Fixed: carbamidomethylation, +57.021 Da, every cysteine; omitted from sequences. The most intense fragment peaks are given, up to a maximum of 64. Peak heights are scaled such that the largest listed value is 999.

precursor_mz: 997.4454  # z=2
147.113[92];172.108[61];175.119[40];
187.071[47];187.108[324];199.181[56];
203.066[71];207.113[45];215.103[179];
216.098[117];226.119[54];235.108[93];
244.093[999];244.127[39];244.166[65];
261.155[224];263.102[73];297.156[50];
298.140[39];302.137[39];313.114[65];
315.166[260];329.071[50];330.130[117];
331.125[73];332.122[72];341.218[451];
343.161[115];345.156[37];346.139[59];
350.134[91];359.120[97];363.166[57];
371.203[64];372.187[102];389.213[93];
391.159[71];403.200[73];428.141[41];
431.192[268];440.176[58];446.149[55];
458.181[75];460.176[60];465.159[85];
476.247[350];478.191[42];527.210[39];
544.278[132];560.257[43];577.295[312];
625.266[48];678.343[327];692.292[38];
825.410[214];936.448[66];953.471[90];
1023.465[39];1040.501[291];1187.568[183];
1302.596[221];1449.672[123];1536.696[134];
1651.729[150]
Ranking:
#1 GADVDSFDFSQFTTSQNK [0.99]
Precursor error: +3.1 ppm
Matched intensity: 78%
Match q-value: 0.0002
From protein: Serine carboxypeptidase ctsa-3.1 (ctsa-3.1, P52716)
Residues: 245-262
Neutral mass: 1992.876 Da
Order not fixed by the main ion series: G1-D3
Peak identities:
| m/z | ion |
|---|---|
| 244.093 | b3 |
| 476.247 | y4 |
| 678.343 | y6 |
| 187.108 | int. DV-CO |
| 577.295 | y5 |
| 1040.501 | y9 |
| 431.192 | int. TSQN |
| 315.166 | a4 |
| 261.155 | y2 |
| 1302.596 | y11 |
| 825.410 | y7 |
| 1187.568 | y10 |
| 215.103 | int. DV |
| 1651.729 | y14 |
| 1536.696 | y13 |
| 1449.672 | y12 |
| 216.098 | a3 |
| 330.130 | int. DVD |
| 343.161 | b4 |
| 372.187 | y3-NH3 |
| 235.108 | int. SF |
| 389.213 | y3 |
| 147.113 | y1 |
| 350.134 | int. DSF |
| 953.471 | y8 |
| 465.159 | int. DSFD |
| 263.102 | int. FD |
| 332.122 | int. DSF-H2O |
| 203.066 | int. DS |
| 936.448 | y8-NH3 |
| 371.203 | y3-H2O |
| 440.176 | b5-H2O |
| 363.166 | int. FSQ |
| 187.071 | int. AD |
| 207.113 | int. SF-CO |
| 478.191 | int. DFSQ |
| 1023.465 | y9-NH3 |
| 302.137 | int. VDS |
| 244.127 | y2-NH3 |
| 527.210 | b6-H2O |
| 692.292 | b7 |
| 345.156 | int. FSQ-H2O |

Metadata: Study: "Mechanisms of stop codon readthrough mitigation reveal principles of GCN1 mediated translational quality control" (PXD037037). The study's record names Caenorhabditis elegans and Homo sapiens. Peptides were produced with trypsin as the protease. MS/MS on Q Exactive HF, fragmentation by HCD.